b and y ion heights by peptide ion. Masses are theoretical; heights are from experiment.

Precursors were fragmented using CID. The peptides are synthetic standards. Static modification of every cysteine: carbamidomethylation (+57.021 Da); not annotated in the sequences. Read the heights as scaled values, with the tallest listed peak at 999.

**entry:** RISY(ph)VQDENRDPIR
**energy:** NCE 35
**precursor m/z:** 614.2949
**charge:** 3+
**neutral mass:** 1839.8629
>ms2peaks
(270.192 20) "b2"
(385.256 500) "y3"
(450.238 100) "y7^2"
(500.283 10) "y4"
(507.752 10) "y8^2"
(600.254 20) "b4"
(671.301 30) "b10^2"
(699.323 20) "b5"
(728.814 999) "b11^2"
(777.341 10) "b12^2"
(786.346 40) "y12^2"
(827.381 20) "b6"
(833.883 90) "b13^2"
(842.888 30) "y13^2"
(942.408 100) "b7"
(1071.451 40) "b8"
//

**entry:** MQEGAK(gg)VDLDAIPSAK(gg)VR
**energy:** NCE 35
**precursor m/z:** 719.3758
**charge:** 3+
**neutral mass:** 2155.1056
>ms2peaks
(260.106 20) "b2"
(386.227 320) "y6^2"
(389.149 30) "b3"
(442.769 20) "y7^2"
(446.170 20) "b4"
(478.288 10) "y8^2"
(487.224 10) "b8^2"
(516.325 30) "y3"
(517.208 60) "b5"
(535.801 10) "y9^2"
(543.766 10) "b9^2"
(587.362 50) "y4"
(592.343 40) "y10^2"
(601.280 40) "b10^2"
(636.798 130) "b11^2"
(649.857 20) "y11^2"
(674.394 70) "y5"
(693.340 190) "b12^2"
(699.391 20) "y12^2"
(741.867 10) "b13^2"
(759.345 40) "b6"
(771.447 999) "y6"
(785.383 10) "b14^2"
(820.460 20) "y13^2"
(858.414 40) "b7"
(884.531 100) "y7"
(941.970 50) "b16^2"
(949.010 70) "y16^2"
(955.568 30) "y8"
(973.441 10) "b8"
(1086.525 10) "b9"
(1272.589 30) "b11"
(1385.673 90) "b12"
//

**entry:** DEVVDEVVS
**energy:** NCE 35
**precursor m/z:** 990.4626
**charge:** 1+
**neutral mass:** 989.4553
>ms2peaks
(344.145 20) "b3"
(443.214 50) "b4"
(558.241 20) "b5"
(687.283 120) "b6"
(746.393 10) "y7"
(786.352 619) "b7"
(885.420 999) "b8"
//